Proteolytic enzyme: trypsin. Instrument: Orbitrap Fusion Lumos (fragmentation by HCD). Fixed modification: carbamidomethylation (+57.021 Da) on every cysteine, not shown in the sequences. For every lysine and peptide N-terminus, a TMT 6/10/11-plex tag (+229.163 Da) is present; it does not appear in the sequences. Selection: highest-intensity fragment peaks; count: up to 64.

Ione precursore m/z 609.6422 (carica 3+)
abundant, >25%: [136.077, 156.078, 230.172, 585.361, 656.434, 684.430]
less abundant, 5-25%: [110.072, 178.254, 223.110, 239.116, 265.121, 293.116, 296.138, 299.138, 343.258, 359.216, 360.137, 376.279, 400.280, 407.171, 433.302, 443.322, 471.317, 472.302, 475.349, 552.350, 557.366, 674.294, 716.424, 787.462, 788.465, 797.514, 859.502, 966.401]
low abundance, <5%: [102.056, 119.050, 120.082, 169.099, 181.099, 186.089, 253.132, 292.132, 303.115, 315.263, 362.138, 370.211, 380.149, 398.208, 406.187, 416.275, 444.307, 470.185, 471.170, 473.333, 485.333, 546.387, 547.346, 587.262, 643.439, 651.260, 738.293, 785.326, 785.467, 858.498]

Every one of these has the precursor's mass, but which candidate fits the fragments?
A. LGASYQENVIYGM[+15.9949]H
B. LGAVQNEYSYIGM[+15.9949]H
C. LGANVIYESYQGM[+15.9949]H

Answer C: LGANVIYESYQGM[+15.9949]H. The b and y ions that match come to 6 for A, 6 for B and 11 for C.

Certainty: 0.99
Peak annotations: 156.078: y1, 303.115: y2, 360.137: y3, 651.260: y5, 738.293: y6, 343.258: b1, 400.280: b2, 471.317: b3, 585.361: b4, 684.430: b5, 797.514: b6, 239.116: y2-CH4SO, 296.138: y3-CH4SO, 470.185: y4-H2O, 471.170: y4-NH3, 587.262: y5-CH4SO, 674.294: y6-CH4SO, 966.401: y8-CH4SO, 315.263: a1, 443.322: a3, 557.366: a4, 656.434: a5, 186.089: internal AN, 265.121: internal YE-CO, 292.132: internal YQ, 293.116: internal YE, 362.138: internal YES-H2O, 380.149: internal YES, 102.056: imm. E, 110.072: imm. H, 136.077: imm. Y, 230.172: cleaved tag